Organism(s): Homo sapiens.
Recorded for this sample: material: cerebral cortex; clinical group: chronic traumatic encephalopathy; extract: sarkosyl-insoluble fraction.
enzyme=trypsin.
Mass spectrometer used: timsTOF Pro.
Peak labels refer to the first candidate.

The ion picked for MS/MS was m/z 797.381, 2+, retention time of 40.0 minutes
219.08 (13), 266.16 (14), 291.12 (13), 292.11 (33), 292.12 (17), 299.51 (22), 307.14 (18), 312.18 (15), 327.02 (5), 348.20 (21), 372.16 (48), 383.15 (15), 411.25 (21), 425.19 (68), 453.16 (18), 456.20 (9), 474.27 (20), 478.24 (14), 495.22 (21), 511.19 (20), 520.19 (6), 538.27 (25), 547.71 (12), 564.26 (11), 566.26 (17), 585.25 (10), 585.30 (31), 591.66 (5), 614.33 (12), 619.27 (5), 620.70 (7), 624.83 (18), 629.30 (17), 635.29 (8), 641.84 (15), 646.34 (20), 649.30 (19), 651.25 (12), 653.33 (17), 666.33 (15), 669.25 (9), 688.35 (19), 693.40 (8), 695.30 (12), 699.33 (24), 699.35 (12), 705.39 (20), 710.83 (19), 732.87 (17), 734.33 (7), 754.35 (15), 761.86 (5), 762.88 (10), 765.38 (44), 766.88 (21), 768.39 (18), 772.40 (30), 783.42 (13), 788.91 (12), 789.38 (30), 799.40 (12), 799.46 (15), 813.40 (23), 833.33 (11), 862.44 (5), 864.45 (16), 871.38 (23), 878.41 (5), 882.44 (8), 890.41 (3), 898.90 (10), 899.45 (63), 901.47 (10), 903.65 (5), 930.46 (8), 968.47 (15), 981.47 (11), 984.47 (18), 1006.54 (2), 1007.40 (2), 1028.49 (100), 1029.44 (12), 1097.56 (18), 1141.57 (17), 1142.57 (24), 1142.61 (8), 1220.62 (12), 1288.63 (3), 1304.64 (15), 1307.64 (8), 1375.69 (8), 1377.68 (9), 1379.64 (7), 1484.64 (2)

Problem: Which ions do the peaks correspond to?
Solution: 312.18 y2+ +HR; 411.25 y3+ +V; 585.30 y4+ +C[Propionamide]; 699.33 y5+ +N; 899.45 y7+ +SI; 1028.49 y8+ +E; 1141.57 y9+ +L; 1304.64 y10+ +Y; 1375.69 y11+ +A; 688.35 y11++; 761.86 y12++ +M[Oxidation]; 219.08 b2+ +AM[Oxidation]; 566.26 b5+ +AYL; 695.30 b6+ +E; 882.44 y7-NH3+; 538.27 a5+; 765.38 precursor-CH4SO++; 1142.57 y9+ M+1

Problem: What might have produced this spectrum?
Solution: AM[Oxidation]AYLESINC[Propionamide]VHR (confident)